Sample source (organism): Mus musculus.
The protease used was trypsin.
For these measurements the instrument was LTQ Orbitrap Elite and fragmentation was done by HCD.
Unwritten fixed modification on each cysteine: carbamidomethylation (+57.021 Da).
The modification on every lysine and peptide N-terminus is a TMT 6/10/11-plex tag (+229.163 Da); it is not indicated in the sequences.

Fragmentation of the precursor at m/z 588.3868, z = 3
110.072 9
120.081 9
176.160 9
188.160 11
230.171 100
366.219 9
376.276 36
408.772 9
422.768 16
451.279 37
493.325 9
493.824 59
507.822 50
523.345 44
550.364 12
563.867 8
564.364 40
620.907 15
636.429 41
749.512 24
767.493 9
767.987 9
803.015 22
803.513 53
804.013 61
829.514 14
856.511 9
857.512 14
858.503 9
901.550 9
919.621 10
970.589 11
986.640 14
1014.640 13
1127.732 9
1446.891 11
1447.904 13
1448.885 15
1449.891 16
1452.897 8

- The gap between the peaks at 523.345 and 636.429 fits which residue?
  The two peaks differ by 113.084; this matches leucine or isoleucine (L/I), residue mass 113.084.

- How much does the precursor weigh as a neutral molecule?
  It comes to 1762.139 Da, via (m/z − 1.00728) × 3.

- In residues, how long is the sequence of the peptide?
  The peptide has 10 residues.

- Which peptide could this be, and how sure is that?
  * GAKEGIILFK (almost certain, 99%)

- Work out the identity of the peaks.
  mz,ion
376.276,y1
523.345,y2
636.429,y3
749.512,y4
919.621,y6
422.768,b4++
901.550,b5
451.279,b5++
1014.640,b6
507.822,b6++
564.364,b7++
620.907,b8++
986.640,a6
120.081,Imm-F
230.171,intact tag

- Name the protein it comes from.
  Lupus La protein homolog (Ssb, P32067), residues 266 to 275.